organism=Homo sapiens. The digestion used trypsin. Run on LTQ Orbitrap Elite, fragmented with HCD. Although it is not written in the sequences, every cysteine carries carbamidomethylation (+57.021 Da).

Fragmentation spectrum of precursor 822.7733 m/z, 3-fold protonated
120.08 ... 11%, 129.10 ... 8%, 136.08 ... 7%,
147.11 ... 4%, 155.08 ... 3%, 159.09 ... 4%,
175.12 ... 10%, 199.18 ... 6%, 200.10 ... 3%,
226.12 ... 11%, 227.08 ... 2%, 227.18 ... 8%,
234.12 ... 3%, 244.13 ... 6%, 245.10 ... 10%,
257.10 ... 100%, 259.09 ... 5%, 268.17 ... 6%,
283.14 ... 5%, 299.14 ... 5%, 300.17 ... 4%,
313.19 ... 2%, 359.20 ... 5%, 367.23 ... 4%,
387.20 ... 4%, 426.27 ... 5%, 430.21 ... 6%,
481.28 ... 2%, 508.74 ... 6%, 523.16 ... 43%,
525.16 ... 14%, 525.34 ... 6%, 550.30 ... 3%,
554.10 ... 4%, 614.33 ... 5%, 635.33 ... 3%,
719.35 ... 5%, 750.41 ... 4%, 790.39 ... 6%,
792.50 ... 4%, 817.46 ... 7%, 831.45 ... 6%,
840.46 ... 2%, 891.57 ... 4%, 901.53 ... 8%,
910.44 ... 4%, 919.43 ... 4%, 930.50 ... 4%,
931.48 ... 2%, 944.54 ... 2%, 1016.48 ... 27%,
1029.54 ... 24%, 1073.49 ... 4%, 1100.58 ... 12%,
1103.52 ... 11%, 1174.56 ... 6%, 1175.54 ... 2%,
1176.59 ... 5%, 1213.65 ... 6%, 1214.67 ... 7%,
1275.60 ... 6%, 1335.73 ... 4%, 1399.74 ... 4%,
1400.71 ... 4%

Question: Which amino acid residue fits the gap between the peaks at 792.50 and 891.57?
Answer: A difference of 99.07 is observed; it matches valine (V), residue mass 99.07.

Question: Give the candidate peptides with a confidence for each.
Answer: LLAQVPGLVNSVTASPEASCLPSR - 99%

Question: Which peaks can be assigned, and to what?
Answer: 175.12 = y1, 199.18 = a2, 227.18 = b2, 268.17 = int(PGL), 313.19 = int(LAQ), 359.20 = y3, 367.23 = int(VPGL), 426.27 = b4, 481.28 = int(PGLVN), 508.74 = y9 2+, 525.34 = b5, 719.35 = y6, 790.39 = y7, 792.50 = b8, 891.57 = b9, 919.43 = y8, 1016.48 = y9, 1103.52 = y10, 1174.56 = y11, 1275.60 = y12

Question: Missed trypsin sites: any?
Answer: No site was missed.

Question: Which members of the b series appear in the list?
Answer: b2, b4, b5, b8 and b9.

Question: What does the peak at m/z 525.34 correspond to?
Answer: Identity of m/z 525.34: b5 - the first 5 residues (LLAQV), charge 1+.